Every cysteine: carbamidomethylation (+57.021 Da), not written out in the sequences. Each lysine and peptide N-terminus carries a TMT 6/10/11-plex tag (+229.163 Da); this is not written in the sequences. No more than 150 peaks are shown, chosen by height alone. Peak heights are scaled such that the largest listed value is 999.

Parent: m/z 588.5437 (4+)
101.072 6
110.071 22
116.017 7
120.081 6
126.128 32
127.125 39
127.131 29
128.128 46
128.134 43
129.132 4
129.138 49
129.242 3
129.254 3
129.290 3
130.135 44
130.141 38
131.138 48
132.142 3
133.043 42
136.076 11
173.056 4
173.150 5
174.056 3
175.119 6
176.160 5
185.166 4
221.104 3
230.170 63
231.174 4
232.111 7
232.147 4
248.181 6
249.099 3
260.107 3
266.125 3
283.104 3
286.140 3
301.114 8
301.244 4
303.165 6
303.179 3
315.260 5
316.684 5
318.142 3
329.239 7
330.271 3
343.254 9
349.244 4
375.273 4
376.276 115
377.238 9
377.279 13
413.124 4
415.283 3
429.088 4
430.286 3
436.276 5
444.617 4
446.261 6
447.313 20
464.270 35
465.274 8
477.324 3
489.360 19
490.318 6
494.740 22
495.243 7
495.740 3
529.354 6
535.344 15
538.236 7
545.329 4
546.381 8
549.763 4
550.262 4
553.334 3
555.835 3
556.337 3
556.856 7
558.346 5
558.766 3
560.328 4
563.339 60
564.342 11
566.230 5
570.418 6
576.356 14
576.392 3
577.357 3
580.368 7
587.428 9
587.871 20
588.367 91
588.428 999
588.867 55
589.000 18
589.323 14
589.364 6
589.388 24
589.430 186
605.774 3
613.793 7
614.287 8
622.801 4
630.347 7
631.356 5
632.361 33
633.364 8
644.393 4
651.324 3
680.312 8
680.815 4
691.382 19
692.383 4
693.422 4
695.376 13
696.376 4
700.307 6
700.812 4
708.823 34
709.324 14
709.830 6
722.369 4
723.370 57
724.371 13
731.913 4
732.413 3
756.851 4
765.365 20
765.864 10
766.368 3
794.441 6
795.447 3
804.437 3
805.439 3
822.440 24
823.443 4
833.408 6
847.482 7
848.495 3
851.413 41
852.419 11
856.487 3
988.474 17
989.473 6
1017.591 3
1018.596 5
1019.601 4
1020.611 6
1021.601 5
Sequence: FSVCVLGDQQHCDEAK
Probability: 99%
PTMs: only the fixed ones | Molecular formula: C94[13C]8H161N25[15N]2O32S2 | Mass error: +0.2 ppm | Matched intensity: 42% | Bond coverage: 15 of 15 | Measured neutral mass: 2350.146 Da | Residues the ladder does not order: none
Assigned peaks:
376.28,y1
447.31,y2
576.36,y3
691.38,y4
851.41,y5
988.47,y6
494.74,y6 2+
558.77,y7 2+
622.80,y8 2+
680.31,y9 2+
708.82,y10 2+
765.37,y11 2+
377.24,b1
464.27,b2
563.34,b3
723.37,b4
822.44,b5
430.29,y2-NH3
558.35,y3-H2O
833.41,y5-H2O
549.76,y7-H2O 2+
550.26,y7-NH3 2+
613.79,y8-H2O 2+
614.29,y8-NH3 2+
700.31,y10-NH3 2+
756.85,y11-NH3 2+
446.26,b2-H2O
545.33,b3-H2O
349.24,a1
436.28,a2
535.34,a3
695.38,a4
794.44,a5
173.06,int GD
232.11,int VC-CO
260.11,int VC
266.13,int QH
286.14,int LGD
301.11,int GDQ
413.12,int HCD
101.07,immonium Q
110.07,immonium H
120.08,immonium F
133.04,immonium C(cam)
230.17,intact tag
126.13,reporter
127.13,reporter
127.13,reporter
128.13,reporter
128.13,reporter
129.13,reporter
129.14,reporter
130.14,reporter
130.14,reporter
131.14,reporter
132.14,reporter 13C
231.17,intact tag 13C
377.28,y1 13C
465.27,b2 13C
495.24,y6 2+ 13C
495.74,y6 2+ 13C2
564.34,b3 13C
577.36,y3 13C
680.82,y9 2+ 13C
692.38,y4 13C
696.38,a4 13C
700.81,y10-NH3 2+ 13C
709.32,y10 2+ 13C
709.83,y10 2+ 13C2
724.37,b4 13C
765.86,y11 2+ 13C
766.37,y11 2+ 13C2
795.45,a5 13C
823.44,b5 13C
852.42,y5 13C
989.47,y6 13C

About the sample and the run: Species sampled: Rattus norvegicus. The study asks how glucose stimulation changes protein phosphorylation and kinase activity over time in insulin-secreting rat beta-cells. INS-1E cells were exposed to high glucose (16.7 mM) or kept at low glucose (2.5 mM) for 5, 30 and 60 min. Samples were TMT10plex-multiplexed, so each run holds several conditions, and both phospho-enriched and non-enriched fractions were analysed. Sample conditions: strain: INS-1E; material: cell lysate; medium: Krebs-Ringer bicarbonate HEPES buffer; multiplexed conditions: high glucose 16.7 mM and low glucose 2.5 mM at 5, 30 and 60 min. Proteins were digested with trypsin. Data were collected on LTQ Orbitrap Elite.